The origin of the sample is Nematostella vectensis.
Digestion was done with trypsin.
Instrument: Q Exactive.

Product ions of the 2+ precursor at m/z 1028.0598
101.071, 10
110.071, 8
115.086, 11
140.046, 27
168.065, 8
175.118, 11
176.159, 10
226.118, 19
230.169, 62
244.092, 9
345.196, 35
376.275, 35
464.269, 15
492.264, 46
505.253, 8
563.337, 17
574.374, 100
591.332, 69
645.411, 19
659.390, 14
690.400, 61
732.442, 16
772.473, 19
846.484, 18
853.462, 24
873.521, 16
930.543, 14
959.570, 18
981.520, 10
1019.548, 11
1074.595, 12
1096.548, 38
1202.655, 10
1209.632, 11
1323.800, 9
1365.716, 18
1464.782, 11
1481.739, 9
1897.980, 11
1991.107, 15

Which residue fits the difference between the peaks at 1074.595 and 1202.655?
A difference of 128.060 is observed; it matches glutamine (Q), residue mass 128.059.

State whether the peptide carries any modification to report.
Yes. Reportable: a TMT 6/10/11-plex tag on the N-terminus and a TMT 6/10/11-plex tag on K14.

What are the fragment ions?
y1 = 376.275, y3 = 574.374, y4 = 645.411, y5 = 732.442, y6 = 846.484, y7 = 959.570, y8 = 1074.595, y9 = 1202.655, y10 = 1365.716, y11 = 1464.782, b1 = 345.196, b2 = 492.264, b3 = 591.332, b4 = 690.400, b5 = 853.462, b6 = 981.520, b7 = 1096.548, b8 = 1209.632, b11 = 1481.739, a2 = 464.269, a3 = 563.337, p-NH3++ = 1019.548, internal QD = 244.092, immonium Q = 101.071, intact tag = 230.169

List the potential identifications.
[+229.1629]-DFVVYQDINSAPTK[+229.1629]
Conf.: firm, 99%

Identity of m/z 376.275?
You are looking at y1 at m/z 376.275, which corresponds to the last residue (K), charge 1+.

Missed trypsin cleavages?
None present.

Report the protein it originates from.
OTU domain-containing protein (NEMVEDRAFT_v1g94898, A7RVN6), residues 92 to 105.

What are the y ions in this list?
y1, y3, y4, y5, y6, y7, y8, y9, y10 and y11.